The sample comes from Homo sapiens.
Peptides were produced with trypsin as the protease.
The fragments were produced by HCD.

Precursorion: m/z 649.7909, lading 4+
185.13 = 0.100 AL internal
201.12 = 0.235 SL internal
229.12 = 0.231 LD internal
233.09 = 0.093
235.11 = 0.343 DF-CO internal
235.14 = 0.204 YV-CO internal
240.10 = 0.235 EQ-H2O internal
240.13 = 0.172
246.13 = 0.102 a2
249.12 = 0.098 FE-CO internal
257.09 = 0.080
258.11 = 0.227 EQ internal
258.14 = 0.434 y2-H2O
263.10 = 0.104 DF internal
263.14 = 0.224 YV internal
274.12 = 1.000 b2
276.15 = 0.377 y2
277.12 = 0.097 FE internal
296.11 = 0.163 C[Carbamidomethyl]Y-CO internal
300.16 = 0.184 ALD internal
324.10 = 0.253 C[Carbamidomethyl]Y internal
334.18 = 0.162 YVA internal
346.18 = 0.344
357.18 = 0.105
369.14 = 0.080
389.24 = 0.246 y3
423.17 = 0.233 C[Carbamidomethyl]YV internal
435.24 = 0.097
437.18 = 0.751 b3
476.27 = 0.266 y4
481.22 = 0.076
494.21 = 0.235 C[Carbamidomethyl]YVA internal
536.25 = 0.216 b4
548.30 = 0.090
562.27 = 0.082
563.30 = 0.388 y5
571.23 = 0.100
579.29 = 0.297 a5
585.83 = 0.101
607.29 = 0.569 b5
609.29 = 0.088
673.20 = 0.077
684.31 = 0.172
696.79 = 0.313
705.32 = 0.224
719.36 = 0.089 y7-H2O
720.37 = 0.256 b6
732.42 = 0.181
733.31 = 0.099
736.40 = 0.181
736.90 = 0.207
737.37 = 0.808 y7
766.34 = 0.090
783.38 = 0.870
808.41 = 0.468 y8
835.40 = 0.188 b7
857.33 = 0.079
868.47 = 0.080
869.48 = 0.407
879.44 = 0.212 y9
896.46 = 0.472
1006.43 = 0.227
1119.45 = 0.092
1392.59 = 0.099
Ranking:
1. LC[Carbamidomethyl]YVALDFEQEMAM[Oxidation]AASSSSLEK (55%)
2. LC[Carbamidomethyl]YVALDFEQEM[Oxidation]AMAASSSSLEK (35%)
Too few site-determining ions to place the modification firmly.
Protein match: POTE ankyrin domain family member I (POTEI, P0CG38); Protein positions: 916-938; Observed mass: 2595.134 Da